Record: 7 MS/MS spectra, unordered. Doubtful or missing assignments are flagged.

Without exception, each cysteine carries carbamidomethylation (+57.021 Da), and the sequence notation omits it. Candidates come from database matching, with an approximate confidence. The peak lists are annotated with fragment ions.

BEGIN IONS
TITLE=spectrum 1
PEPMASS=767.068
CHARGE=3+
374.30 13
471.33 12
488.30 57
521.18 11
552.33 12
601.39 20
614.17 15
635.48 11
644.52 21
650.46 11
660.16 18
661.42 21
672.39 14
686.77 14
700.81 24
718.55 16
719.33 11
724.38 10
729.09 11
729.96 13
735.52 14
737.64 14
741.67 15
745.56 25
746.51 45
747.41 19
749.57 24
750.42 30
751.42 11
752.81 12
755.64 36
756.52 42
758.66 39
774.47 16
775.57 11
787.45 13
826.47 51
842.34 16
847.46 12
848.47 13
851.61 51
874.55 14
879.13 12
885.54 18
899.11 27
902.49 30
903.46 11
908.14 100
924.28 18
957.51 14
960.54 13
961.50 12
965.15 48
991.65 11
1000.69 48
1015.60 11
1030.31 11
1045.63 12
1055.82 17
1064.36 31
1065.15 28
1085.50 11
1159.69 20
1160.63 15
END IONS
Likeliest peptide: no reliable match

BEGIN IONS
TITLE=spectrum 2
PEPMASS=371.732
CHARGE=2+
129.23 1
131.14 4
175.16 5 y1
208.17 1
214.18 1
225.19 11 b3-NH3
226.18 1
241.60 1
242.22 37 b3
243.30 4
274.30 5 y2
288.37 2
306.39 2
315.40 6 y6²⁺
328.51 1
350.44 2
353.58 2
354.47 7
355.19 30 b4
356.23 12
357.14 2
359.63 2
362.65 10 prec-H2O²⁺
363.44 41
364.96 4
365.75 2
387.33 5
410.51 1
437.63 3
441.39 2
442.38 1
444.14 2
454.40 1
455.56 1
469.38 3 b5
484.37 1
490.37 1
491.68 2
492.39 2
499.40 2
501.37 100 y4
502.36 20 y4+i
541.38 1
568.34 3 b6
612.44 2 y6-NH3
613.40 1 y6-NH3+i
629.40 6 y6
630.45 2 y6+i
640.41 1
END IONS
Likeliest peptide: IGAINVR (prob. 0.70)

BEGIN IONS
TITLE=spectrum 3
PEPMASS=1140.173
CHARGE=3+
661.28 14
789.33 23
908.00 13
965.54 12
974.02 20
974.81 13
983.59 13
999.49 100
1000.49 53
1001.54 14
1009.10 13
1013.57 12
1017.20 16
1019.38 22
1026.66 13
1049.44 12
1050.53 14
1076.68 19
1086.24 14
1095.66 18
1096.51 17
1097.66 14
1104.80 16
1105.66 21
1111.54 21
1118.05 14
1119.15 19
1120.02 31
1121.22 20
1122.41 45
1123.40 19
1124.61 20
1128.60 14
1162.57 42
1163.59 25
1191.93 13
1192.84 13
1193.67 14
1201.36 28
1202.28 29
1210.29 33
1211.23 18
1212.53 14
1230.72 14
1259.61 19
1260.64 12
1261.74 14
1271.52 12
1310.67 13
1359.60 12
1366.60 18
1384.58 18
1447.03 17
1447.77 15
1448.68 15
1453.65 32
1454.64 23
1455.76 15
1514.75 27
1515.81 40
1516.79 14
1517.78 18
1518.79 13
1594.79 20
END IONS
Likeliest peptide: unidentified

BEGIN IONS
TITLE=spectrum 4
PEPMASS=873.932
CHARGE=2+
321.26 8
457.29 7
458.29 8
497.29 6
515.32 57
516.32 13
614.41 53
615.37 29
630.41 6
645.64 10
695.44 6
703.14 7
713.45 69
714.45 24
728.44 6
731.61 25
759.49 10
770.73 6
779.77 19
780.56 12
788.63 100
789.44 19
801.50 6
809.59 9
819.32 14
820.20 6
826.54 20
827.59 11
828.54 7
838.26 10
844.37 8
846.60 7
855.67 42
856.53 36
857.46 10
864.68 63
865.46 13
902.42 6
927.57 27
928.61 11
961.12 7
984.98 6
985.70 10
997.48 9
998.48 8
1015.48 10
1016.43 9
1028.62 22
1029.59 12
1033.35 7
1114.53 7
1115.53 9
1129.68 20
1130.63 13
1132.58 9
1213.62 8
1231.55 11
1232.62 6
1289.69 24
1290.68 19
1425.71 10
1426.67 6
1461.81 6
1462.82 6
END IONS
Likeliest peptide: unidentified

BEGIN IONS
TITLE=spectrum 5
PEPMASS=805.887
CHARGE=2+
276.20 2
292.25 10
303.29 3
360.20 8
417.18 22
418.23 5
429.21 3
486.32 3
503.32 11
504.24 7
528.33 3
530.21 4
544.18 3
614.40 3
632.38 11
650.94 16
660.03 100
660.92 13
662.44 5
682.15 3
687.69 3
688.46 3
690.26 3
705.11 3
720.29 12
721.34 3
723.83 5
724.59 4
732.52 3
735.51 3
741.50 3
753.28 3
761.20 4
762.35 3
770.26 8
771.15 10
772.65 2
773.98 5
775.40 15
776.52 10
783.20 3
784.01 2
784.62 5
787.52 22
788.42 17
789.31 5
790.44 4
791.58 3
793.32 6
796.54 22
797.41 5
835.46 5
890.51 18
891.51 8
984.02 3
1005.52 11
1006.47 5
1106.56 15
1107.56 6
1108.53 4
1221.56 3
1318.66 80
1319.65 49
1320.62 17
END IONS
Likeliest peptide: unassigned

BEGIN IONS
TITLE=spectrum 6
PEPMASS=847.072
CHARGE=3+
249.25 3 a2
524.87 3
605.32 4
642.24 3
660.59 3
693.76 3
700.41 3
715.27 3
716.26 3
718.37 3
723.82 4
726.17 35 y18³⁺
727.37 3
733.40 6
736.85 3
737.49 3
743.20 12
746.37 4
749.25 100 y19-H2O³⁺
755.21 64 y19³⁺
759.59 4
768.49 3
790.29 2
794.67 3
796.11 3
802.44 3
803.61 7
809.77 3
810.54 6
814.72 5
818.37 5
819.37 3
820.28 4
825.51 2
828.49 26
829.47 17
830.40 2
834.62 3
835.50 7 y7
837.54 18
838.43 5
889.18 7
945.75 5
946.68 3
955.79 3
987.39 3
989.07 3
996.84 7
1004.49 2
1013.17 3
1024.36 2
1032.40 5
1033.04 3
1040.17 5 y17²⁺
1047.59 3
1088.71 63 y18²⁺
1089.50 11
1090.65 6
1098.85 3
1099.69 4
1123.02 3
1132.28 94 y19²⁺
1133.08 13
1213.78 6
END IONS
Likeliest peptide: IYSPSTYQCLYSLQDTDTQKK (prob. 0.90)
Modifications: only the fixed ones
Order not shown by the fragments: I1-Y2, S5-Q14, D15-K21

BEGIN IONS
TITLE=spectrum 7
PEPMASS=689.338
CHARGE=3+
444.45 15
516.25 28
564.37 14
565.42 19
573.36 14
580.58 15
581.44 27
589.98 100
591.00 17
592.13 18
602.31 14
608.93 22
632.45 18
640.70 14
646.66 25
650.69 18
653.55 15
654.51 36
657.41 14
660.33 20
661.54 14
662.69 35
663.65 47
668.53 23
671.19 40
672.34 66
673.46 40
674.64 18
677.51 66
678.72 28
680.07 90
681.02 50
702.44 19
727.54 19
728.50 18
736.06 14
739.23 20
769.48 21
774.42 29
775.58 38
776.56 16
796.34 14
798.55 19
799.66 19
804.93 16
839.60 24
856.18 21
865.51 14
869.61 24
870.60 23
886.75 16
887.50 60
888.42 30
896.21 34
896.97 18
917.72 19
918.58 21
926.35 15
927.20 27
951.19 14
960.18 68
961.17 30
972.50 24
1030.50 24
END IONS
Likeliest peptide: no reliable match

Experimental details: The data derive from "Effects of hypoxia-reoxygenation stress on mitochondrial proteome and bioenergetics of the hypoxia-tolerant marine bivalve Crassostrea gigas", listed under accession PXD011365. The sample analysed here came from Magallana gigas. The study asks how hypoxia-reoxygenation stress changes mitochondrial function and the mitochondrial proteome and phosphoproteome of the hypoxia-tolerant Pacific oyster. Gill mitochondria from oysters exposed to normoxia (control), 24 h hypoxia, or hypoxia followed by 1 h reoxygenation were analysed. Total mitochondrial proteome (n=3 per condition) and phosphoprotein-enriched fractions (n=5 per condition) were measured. Conditions of this sample: material: gill mitochondria; extract: phosphoprotein-enriched mitochondrial proteins. Proteins were cut into peptides with trypsin. MS2 resolution: low (0.5 m/z tolerance).